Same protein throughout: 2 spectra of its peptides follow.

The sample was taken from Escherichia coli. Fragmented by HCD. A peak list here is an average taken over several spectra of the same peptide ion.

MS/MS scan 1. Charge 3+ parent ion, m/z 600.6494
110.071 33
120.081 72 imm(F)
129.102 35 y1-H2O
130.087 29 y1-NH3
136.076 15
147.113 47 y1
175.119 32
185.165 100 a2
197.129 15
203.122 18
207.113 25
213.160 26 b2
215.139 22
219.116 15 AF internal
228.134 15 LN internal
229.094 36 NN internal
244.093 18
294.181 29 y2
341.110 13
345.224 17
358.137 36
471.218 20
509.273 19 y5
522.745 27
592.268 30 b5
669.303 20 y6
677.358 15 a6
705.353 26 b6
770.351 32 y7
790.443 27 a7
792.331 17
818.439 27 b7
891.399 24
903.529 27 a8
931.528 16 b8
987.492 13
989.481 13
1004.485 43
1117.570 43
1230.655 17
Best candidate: VLNNEIILVTC(+57.02)GSAFK + a sodium ion in place of a proton (+21.982 Da) (site open) [confident, 99%]

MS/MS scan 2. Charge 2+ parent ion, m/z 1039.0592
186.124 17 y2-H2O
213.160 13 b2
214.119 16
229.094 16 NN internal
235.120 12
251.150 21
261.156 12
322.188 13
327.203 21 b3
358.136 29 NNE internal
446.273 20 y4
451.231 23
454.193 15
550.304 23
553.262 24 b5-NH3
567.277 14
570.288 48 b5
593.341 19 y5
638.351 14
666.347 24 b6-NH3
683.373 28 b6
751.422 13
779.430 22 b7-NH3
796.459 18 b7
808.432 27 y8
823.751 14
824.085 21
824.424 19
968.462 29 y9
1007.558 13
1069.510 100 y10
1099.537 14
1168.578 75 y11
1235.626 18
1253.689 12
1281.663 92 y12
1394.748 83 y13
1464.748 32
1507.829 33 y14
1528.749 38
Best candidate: VLNNEIILVTC(+57.02)GSAFKNKG [confident, 99%]

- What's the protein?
  Elongation factor G (fusA, P0A6M8).

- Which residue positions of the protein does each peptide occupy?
  VLNNEIILVTCGSAFK (256-271), VLNNEIILVTCGSAFKNKG (256-274).

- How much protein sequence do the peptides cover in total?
  The protein has 704 residues and they cover 19 of them (3%).